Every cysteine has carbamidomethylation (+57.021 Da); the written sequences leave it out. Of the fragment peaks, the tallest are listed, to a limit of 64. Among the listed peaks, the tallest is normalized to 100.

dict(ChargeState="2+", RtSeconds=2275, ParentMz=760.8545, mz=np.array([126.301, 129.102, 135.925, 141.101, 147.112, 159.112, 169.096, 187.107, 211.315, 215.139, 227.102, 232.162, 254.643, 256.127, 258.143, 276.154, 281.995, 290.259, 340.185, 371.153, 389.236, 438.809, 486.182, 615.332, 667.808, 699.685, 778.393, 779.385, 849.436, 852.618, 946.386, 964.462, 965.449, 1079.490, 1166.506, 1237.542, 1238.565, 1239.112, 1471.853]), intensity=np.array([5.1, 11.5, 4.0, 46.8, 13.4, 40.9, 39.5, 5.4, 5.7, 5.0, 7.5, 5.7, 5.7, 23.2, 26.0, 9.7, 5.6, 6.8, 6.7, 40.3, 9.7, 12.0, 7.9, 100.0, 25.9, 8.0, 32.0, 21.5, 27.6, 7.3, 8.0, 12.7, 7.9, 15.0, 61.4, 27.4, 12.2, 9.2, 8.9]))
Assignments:
ion	m/z
y1+	147.11
y2+	276.15
y3+	389.24
y5+	615.33
y6+	778.39
y7+	849.44
y8+	964.46
y9+	1079.49
y10+	1166.51
y11+	1237.54
y12++	667.81
b2+	187.11
y1-H2O+	129.10
y2-H2O+	258.14
b2-H2O+	169.10
a2+	159.11
int(PE)	227.10
int(PAS)	256.13
int(PEI)	340.19
int(PASD)	371.15
int(PASDD)	486.18
Possible peptides:
#1 SVPASDDAYPEIEK: 0.99
Theoretical neutral mass: 1519.7042 Da
Mass error: -6.4 ppm
Share of listed intensity explained: 75%
Cleavages seen: 11 of 13
Neutral mass: 1519.694 Da

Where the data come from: Biological source: Homo sapiens. Fragmentation method: HCD.